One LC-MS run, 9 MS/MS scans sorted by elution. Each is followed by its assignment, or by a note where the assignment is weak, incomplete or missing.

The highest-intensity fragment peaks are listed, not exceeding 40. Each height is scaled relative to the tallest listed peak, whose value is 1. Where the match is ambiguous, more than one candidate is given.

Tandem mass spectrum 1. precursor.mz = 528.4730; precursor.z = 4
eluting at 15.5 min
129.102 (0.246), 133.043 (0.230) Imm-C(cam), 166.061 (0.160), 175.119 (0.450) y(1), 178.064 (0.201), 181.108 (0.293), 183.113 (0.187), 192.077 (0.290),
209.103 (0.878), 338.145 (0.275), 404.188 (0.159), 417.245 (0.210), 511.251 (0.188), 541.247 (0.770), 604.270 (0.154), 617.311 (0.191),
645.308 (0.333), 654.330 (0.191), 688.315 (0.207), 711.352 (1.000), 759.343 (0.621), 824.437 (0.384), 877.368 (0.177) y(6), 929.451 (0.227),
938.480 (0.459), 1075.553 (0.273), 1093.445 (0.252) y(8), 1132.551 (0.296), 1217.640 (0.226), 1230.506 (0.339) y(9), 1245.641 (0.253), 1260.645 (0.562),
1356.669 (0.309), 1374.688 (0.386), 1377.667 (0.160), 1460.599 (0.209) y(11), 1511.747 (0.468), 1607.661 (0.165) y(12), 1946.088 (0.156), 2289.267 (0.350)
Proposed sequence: EVM(ox)QFTEHTDC(cam)EC(cam)RPR
Match confidence: likely
Alternative assignments: none found

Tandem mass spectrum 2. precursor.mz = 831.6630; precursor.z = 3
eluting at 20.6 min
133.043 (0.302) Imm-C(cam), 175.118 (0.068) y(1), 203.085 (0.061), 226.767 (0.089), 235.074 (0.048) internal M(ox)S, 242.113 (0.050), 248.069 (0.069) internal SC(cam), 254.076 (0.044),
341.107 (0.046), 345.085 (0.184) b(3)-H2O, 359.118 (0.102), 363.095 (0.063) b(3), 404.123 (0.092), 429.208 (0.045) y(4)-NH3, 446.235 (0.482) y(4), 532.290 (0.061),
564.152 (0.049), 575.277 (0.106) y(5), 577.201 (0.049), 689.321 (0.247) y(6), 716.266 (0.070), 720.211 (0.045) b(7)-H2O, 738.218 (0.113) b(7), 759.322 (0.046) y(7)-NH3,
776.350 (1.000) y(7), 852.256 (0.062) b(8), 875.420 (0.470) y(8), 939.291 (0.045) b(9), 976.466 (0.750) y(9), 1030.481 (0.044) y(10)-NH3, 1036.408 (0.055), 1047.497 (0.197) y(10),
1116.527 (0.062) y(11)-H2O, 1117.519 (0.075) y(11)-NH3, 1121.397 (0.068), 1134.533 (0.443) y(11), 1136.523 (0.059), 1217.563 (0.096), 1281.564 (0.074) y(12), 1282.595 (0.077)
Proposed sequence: DSC(cam)SC(cam)GANSC(cam)IM(ox)SATVSNEPSSR
Match confidence: probable
Alternative assignments: none found
Mods: carbamidomethylation on C3, carbamidomethylation on C5, carbamidomethylation on C10 and oxidation on M12
Elemental formula: C92H153N31O42S4
Order taken from the database: D1-C3, S4-A7, C10-I11, P20-S22

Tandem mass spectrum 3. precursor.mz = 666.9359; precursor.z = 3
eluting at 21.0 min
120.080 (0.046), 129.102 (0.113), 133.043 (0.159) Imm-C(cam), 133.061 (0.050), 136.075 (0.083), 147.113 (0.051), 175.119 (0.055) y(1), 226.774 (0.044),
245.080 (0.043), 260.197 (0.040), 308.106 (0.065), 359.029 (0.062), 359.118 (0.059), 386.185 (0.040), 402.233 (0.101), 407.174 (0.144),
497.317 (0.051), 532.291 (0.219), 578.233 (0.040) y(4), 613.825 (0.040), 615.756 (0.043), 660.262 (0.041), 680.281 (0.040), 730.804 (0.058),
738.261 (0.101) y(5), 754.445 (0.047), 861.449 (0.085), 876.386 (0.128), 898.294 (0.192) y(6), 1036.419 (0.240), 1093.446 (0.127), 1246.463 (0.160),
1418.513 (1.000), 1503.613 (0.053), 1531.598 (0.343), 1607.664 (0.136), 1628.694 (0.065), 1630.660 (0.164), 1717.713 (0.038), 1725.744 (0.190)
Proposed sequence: LTPGSQC(cam)ADGLC(cam)C(cam)DQC(cam)R selected as M+1
Match confidence: probable
Alternative assignments: none found
Mods: carbamidomethylation on C7, carbamidomethylation on C12, carbamidomethylation on C13 and carbamidomethylation on C16
Elemental formula: C75H124N26O30S4
Order taken from the database: L1-L11, D14-C16

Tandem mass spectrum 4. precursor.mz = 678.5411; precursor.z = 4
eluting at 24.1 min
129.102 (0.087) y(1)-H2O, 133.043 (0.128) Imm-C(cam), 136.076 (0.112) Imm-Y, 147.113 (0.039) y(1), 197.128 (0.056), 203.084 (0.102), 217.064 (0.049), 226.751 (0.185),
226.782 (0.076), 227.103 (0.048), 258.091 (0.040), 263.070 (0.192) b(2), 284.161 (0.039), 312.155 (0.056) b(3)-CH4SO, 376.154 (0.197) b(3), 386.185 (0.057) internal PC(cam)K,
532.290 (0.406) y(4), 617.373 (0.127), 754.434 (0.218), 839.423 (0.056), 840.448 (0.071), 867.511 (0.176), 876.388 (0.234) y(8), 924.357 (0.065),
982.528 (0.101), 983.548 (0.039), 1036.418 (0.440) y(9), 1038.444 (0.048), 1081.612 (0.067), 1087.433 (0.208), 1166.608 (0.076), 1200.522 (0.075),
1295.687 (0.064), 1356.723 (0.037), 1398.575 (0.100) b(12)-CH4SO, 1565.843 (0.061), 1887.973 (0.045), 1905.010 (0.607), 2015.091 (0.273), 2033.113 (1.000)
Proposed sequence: M(ox)DIYTYSREN(deam)GDIVC(cam)GGDDPC(cam)KK selected as M+1
Match confidence: probable
Alternative assignments: none found
Mods: oxidation on M1, deamidation on N10, carbamidomethylation on C15 and carbamidomethylation on C21
Elemental formula: C111H172N30O43S3
Source protein: BATXPLA5 (A0A1L8D602)
Order taken from the database: M1-D2, Y4-V14, G16-D19, P20-K22

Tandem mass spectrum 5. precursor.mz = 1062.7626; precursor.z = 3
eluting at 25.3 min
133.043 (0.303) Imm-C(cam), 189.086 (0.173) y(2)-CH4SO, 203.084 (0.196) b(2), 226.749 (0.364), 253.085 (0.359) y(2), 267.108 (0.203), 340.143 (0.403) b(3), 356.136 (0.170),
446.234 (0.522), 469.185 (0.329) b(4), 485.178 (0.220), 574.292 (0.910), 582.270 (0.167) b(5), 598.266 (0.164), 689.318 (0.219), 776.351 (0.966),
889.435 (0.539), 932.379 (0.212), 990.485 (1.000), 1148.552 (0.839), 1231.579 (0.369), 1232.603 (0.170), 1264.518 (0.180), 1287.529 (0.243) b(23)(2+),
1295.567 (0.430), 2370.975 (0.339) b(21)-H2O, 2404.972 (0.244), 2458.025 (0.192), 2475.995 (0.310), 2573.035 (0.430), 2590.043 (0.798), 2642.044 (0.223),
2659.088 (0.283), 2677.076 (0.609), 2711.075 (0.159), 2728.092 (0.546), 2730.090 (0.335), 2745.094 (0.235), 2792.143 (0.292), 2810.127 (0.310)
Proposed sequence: MAHELGYNLGIDHDRDSC(cam)SC(cam)GANSC(cam)IM(ox)S
Match confidence: possible
Alternative assignments: none found

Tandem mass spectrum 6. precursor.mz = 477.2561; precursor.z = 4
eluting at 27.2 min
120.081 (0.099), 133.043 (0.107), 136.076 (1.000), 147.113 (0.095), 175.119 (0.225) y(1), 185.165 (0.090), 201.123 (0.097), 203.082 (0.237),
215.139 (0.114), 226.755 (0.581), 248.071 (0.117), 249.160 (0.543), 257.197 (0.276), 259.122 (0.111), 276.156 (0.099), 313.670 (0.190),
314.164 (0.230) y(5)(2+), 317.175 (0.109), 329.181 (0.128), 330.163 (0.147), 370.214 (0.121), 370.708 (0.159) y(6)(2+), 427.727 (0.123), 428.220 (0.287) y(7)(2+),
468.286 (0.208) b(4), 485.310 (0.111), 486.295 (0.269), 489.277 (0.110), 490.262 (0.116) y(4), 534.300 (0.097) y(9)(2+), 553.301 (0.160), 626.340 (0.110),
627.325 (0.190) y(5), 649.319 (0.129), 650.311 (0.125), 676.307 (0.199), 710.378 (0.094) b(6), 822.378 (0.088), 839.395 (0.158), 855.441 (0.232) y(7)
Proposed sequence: KPEIQNEIVDLHN(deam)SLR
Match confidence: probable
Alternative assignments: none found
Mods: deamidation on N13
Elemental formula: C82H136N24O28
Source protein: BATXCRISP1 (A0A1L8D673)
Order taken from the database: K1-I4, Q5-N6, I8-V9, N13-L15

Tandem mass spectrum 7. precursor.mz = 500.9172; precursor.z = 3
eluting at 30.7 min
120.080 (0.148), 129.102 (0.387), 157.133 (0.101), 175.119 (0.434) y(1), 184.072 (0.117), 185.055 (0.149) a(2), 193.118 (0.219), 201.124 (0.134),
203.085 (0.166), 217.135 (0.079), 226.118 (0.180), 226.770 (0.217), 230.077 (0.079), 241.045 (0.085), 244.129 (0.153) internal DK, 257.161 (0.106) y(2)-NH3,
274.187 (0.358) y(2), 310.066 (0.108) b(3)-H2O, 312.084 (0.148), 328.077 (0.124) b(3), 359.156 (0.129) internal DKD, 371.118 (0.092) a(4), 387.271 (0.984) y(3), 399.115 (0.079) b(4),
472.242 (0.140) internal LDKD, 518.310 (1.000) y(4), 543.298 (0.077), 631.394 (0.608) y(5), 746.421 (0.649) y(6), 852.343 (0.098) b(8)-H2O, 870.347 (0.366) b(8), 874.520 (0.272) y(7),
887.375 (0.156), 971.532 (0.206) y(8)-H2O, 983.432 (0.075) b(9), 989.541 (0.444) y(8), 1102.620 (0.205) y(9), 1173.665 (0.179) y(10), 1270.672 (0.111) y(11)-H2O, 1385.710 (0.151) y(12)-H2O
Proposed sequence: N(-nh3)DDALDKDLMLVR
Match confidence: possible
Alternative assignments: none found

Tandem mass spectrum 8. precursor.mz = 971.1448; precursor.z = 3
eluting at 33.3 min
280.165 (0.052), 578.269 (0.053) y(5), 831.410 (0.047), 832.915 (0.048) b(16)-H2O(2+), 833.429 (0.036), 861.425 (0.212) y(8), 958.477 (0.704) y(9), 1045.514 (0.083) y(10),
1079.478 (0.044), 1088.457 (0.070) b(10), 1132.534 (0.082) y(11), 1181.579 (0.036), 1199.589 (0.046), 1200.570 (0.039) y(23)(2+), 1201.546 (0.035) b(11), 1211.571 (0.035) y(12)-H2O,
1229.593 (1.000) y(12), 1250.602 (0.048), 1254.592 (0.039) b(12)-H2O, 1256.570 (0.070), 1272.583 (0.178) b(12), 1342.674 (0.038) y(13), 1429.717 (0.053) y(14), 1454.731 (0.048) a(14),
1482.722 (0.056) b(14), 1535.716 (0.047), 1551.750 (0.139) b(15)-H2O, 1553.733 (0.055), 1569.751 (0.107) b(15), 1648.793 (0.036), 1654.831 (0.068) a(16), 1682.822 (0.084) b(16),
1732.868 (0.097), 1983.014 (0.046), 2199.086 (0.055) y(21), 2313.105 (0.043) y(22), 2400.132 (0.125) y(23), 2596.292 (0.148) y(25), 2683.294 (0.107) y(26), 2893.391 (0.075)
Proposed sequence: LDSPVSNSEHIAPLSLPSSPPSVGSVC(cam)R and a sodium ion in place of a proton (+21.982 Da), position not fixed by the fragments
Match confidence: probable
Alternative assignments: none found

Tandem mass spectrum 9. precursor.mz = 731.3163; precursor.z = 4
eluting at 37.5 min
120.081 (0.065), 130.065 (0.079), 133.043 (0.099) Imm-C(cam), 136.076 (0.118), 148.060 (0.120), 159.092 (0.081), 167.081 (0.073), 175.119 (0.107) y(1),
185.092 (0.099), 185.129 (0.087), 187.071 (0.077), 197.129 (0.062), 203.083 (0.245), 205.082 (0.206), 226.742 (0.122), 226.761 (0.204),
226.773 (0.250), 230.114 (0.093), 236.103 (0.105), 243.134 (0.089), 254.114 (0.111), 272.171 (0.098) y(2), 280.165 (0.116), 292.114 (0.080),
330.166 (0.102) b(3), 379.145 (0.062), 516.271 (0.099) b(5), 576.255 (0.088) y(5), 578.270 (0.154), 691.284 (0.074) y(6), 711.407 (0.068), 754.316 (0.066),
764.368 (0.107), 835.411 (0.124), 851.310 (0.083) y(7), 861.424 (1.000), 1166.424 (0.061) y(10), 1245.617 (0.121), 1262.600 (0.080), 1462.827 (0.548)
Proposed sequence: TDIVSPPVC(cam)GNELLEMGEEC(cam)DC(cam)GSPR selected as M+1
Match confidence: probable
Alternative assignments: none found
Mods: carbamidomethylation on C9, carbamidomethylation on C20 and carbamidomethylation on C22
Elemental formula: C117H189N33O46S4
Source protein: Snake venom metalloproteinase (A0A1L8D5X6)
Order taken from the database: T1-I3, V4-S5, P6-M16, G17-E19, C22-S24

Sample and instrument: The sample: material: venom (pooled per species); extract: in-solution tryptic digest (FASP); setting: wild-caught, Amazon rainforest. Peptides were produced with trypsin as the protease. Instrument of acquisition: Orbitrap Exploris 480.